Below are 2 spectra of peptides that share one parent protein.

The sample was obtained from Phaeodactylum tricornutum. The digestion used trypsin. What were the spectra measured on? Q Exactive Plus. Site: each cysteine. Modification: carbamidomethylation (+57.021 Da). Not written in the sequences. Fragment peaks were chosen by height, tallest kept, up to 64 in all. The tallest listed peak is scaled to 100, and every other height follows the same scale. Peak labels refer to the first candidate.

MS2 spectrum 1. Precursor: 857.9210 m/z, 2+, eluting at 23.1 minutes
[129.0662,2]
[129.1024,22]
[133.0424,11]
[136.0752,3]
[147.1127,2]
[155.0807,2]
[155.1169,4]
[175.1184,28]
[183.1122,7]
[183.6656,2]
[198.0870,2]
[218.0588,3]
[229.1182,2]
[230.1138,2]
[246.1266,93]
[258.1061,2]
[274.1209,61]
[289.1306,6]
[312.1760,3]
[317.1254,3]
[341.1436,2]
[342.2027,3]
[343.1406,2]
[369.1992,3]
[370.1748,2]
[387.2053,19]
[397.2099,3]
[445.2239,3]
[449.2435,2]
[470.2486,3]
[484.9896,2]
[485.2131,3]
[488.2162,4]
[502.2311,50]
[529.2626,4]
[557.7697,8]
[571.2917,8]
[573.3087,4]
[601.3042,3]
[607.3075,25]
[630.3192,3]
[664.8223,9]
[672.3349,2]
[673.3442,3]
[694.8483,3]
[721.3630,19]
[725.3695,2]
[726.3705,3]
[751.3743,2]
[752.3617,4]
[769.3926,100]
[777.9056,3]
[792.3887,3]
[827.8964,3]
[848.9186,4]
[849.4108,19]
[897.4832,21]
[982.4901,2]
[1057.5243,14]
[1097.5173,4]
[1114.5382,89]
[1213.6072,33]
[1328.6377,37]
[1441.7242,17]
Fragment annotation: 175.1184 = y1 +R | 312.1760 = y2 +H | 369.1992 = y3 +G | 470.2486 = y4 +T | 571.2917 = y5 +T | 672.3349 = y6 +T | 769.3926 = y7 +P | 897.4832 = y8 +K | 449.2435 = y8^2 | 1057.5243 = y9 +C | 529.2626 = y9^2 | 1114.5382 = y10 +G | 557.7697 = y10^2 | 1213.6072 = y11 +V | 607.3075 = y11^2 | 1328.6377 = y12 +D | 664.8223 = y12^2 | 1441.7242 = y13 +L | 721.3630 = y13^2 | 777.9056 = y14^2 +L | 274.1209 = b2 +CL | 387.2053 = b3 +L | 502.2311 = b4 +D | 601.3042 = b5 +V | 751.3743 = y7-H2O | 752.3617 = y7-NH3 | 1097.5173 = y10-NH3 | 133.0424 = a1 | 246.1266 = a2 | 573.3087 = a5 | 848.9186 = parent-H2O^2 | 849.4108 = parent-NH3^2 | 218.0588 = internal-GC | 229.1182 = internal-LD | 289.1306 = internal-CK | 317.1254 = internal-VGC | 342.2027 = internal-LLD | 445.2239 = internal-VGCK
Peptide matches:
  CLLDVGCKPTTTGHR [99%]

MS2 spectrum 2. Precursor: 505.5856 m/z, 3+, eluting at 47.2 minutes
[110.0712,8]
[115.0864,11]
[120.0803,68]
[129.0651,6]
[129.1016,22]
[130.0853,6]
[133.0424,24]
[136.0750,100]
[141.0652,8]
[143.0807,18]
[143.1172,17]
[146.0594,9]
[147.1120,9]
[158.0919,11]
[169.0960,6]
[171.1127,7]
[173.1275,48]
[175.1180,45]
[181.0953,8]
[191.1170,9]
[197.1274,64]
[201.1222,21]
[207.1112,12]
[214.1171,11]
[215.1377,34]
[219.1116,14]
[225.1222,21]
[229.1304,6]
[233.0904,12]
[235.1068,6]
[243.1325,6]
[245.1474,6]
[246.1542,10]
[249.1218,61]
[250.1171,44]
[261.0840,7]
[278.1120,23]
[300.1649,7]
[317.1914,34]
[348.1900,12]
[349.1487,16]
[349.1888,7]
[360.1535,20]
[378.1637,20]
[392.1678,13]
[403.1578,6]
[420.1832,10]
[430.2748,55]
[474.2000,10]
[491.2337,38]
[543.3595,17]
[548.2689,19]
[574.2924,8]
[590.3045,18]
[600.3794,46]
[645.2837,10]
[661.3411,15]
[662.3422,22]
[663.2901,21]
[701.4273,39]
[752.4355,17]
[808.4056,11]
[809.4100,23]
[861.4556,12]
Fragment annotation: 175.1180 = y1 +R | 246.1542 = y2 +A | 317.1914 = y3 +A | 430.2748 = y4 +L | 543.3595 = y5 +L | 600.3794 = y6 +G | 701.4273 = y7 +T | 861.4556 = y8 +C | 278.1120 = b2 +NY | 349.1487 = b3 +A | 420.1832 = b4 +A | 158.0919 = y1-NH3 | 229.1304 = y2-NH3 | 300.1649 = y3-NH3 | 261.0840 = b2-NH3 | 403.1578 = b4-NH3 | 474.2000 = b5-NH3 | 250.1171 = a2 | 115.0864 = internal-AA-CO | 143.0807 = internal-AA | 143.1172 = internal-GL-CO | 171.1127 = internal-GL | 207.1112 = internal-YA-CO | 214.1171 = internal-AAA | 235.1068 = internal-YA | 133.0424 = imm. C(cam) | 136.0750 = imm. Y
Peptide matches:
  NYAAAYCTGLLAAR [99%]
Likely also present: SLFAVVGCR [z=2] - 201.1222 = b2 | 348.1900 = b3 | 392.1678 = y3 | 491.2337 = y4 | 590.3045 = y5 | 661.3411 = y6 | 808.4056 = y7

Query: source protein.
Large ribosomal subunit protein uL18 C-terminal eukaryotes domain-containing protein (PTTT1_LOCUS2792, A0A8J9RYD6).

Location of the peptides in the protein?
NYAAAYCTGLLAAR (93-106), CLLDVGCKPTTTGHR (152-166).

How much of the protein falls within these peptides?
29 of 304 amino acid residues (10%).